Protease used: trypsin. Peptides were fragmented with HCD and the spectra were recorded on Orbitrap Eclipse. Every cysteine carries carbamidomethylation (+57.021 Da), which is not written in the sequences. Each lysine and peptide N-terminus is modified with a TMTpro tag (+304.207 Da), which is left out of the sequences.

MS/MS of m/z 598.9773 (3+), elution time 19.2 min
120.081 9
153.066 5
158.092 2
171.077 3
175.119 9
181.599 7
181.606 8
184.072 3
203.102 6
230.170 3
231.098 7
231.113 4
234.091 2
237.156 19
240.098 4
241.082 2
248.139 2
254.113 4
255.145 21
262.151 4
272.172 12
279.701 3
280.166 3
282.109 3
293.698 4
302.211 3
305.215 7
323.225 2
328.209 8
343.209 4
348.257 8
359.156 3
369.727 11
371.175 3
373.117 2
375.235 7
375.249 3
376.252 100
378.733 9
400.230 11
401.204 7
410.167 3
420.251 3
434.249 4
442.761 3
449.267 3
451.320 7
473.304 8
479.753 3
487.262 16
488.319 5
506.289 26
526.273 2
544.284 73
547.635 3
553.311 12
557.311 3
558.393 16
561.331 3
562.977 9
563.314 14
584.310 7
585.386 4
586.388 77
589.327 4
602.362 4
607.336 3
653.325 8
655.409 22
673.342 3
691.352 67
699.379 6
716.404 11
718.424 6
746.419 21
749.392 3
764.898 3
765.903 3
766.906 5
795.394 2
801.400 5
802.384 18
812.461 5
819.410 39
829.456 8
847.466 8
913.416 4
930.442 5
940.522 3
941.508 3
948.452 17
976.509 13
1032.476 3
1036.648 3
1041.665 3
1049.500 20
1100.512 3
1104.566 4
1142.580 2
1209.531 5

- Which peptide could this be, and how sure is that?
  APLCTEQFGSGAPR, 99%

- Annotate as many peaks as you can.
  - immonium F, 120.081
- y1-17, 158.092
- y1, 175.119
- int(TE-28), 203.102
- int(TE), 231.098
- y2-17, 255.145
- y2, 272.172
- tag ion, 305.215
- y3, 343.209
- a1, 348.257
- int(TEQ), 359.156
- int(PLC), 371.175
- b1, 376.252
- y4, 400.230
- y8-18^2+, 401.204
- b2, 473.304
- y5, 487.262
- y6-18, 526.273
- y6, 544.284
- a3, 558.393
- b3, 586.388
- y7-18, 673.342
- y7, 691.352
- a4, 718.424
- b4, 746.419
- y8-18, 801.400
- y8-17, 802.384
- y8, 819.410
- b5-18, 829.456
- b5, 847.466
- y9-18, 930.442
- y9, 948.452
- b6, 976.509
- y10-17, 1032.476
- y10, 1049.500
- b7, 1104.566
- y11, 1209.531